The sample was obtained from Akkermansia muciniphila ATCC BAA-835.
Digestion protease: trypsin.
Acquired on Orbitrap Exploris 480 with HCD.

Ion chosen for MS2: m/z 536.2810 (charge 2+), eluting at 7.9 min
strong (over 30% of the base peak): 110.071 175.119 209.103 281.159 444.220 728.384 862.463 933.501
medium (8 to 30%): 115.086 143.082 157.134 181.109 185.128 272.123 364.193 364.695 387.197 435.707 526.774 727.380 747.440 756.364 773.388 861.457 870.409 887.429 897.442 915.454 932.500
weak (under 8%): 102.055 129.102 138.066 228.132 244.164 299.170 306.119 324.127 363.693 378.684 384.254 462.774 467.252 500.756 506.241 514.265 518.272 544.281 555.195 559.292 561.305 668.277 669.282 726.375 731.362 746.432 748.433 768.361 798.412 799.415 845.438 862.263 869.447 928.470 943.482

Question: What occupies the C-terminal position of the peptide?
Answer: Arginine (R).

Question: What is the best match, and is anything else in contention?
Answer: AINPDTRER
Confidence: almost certain
Competing matches: none found

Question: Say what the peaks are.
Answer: imm(E) (102.055); a2 (157.134); y1 (175.119); b2 (185.128); y4++ (281.159); b3 (299.170); y6-NH3++ (378.684); y6++ (387.197); y7-NH3++ (435.707); y7++ (444.220); y8++ (500.756); y4-NH3 (544.281); y4 (561.305); y6-NH3 (756.364); y6 (773.388); a8 (869.447); y7-NH3 (870.409); y7 (887.429); b8 (897.442)

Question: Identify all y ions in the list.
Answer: y1, y4, y6, y7 and y8.

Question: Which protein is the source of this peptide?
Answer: Serine/threonine protein kinase (Amuc_0196, B2UM91), residues 235 to 243.

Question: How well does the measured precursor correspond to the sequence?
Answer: A theoretical m/z of 536.2807 puts the error at +0.5 ppm.

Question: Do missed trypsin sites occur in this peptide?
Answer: Missed sites: 1, after R7.